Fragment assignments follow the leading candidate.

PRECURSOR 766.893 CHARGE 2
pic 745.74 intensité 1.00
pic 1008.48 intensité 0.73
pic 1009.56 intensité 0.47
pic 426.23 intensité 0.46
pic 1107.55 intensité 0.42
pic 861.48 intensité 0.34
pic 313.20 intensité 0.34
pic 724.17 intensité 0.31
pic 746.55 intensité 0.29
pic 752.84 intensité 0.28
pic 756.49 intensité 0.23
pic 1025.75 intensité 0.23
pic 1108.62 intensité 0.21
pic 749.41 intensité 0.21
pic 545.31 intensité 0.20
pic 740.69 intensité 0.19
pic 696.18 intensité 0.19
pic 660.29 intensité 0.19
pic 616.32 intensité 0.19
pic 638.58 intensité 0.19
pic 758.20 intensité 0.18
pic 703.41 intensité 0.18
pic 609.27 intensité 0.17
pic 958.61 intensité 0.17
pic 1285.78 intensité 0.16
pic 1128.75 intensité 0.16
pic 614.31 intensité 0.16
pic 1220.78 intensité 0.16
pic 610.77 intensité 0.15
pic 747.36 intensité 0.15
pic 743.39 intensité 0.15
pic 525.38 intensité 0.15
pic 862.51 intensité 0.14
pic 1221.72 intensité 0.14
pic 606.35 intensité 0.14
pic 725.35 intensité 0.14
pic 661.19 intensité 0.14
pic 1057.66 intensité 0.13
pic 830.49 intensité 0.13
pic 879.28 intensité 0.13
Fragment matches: b3 at 313.20, b4 at 426.23, b5 at 525.38, y5 at 609.27, y10++ at 610.77, y11++ at 660.29, y6 at 724.17, y6 M+1 at 725.35, precursor-H2O++ at 758.20, y7 at 861.48, y7 M+1 at 862.51, y8 at 1008.48, y8 M+1 at 1009.56, y9 at 1107.55, y9 M+1 at 1108.62, y10 at 1220.78, y10 M+1 at 1221.72, b11 at 1285.78
Suggested sequence: [+43.0058]-GIVLVFHDMTETK
P(correct): 0.85
Competing matches: other, 0.15
Mods: carbamylation on the N-terminus | Formula: C68H109N17O21S | Calculated mass: 1531.7705 Da | Share of listed intensity explained: 50% | Bond coverage: 8 of 12 | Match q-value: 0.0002 | Protein match: Alkaline phosphatase synthesis sensor protein PhoR (phoR, P23545) | Location: 333-345 | Species: Bacillus subtilis | Precursor neutral mass: 1531.771 Da

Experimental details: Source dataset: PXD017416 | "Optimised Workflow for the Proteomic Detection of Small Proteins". The sample originates from Bacillus subtilis subsp. subtilis str. 168. Enzyme: trypsin. Frag. method: CID. The fragment scans are low resolution (about ±0.5 m/z).